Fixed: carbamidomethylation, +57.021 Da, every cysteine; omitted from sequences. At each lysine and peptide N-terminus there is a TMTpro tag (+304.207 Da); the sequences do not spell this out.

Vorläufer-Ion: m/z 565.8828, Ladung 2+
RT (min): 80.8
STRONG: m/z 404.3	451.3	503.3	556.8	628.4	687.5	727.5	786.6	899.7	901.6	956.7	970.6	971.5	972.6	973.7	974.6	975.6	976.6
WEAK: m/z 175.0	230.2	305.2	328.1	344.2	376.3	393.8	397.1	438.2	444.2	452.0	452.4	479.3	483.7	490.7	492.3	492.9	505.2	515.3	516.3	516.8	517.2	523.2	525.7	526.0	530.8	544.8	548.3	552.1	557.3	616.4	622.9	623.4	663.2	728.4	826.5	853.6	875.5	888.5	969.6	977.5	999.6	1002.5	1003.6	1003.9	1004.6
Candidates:
1. VVLAVIGR: 99%
Modified residues: only the fixed ones
Elemental formula: C46[13C]7H96N12[15N]2O12
Calculated monoisotopic mass: 1129.7508 Da
Bonds covered: 7 of 7
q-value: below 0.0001
Assignments:
mz,ion
175.0,y1
328.1,y3-NH3
376.3,a1
404.3,b1
444.2,y4
503.3,b2
515.3,y5
556.8,precursor-H2O^2+
616.4,b3
628.4,y6
687.5,b4
727.5,y7
728.4,y7 isotope
786.6,b5
899.7,b6
956.7,b7

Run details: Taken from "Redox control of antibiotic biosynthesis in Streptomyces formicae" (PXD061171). Sample organism: Streptomyces formicae. Conditions of this sample: material: whole-cell biomass; medium: SFM agar; time: 5 days growth. The digestion used trypsin. The peptide ions were fragmented by CID; the mass spectrometer was Orbitrap Eclipse. Low-resolution MS/MS; allow 0.5 m/z on fragment masses.